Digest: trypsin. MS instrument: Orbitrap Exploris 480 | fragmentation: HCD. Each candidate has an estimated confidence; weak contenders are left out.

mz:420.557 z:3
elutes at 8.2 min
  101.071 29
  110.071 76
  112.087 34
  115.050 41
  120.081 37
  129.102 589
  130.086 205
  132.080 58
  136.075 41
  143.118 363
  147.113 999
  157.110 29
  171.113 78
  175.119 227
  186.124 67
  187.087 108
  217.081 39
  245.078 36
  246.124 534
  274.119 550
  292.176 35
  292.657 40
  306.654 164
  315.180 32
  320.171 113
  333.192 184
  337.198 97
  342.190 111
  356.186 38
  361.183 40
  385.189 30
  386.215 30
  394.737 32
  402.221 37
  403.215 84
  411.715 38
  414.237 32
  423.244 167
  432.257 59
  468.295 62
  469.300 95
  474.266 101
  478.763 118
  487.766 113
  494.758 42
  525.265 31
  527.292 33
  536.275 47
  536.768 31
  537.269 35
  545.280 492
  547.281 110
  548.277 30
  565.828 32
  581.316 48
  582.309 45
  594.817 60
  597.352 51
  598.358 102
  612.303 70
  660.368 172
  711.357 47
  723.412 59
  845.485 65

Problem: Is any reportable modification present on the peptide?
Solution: Modifications to report: none.

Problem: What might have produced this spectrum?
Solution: AVDEGKLDKER
Est. probability: 0.99
Other candidates: none

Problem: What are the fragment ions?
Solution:
545.280  y9++
143.118  a2
175.119  y1
660.368  y5
423.244  y7++
478.763  b9++
487.766  y8++
547.281  y4
171.113  b2
845.485  y7
594.817  y10++
432.257  y3
536.275  y9-H2O++
537.269  y9-NH3++ M+1
112.087  imm R-NH3
414.237  y7-H2O++
394.737  y6++
536.768  y9-NH3++
157.110  y1-H2O

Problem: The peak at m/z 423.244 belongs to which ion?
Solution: m/z 423.244 corresponds to y7++, i.e. the last 7 residues (GKLDKER), charge 2+.

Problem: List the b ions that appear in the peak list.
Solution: b2 and b9.

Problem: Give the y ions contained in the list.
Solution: y1, y3, y4, y5, y6, y7, y8, y9 and y10.

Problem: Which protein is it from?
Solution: Small ribosomal subunit biogenesis GTPase RsgA (rsgA, B2UNU0), residues 305 to 315.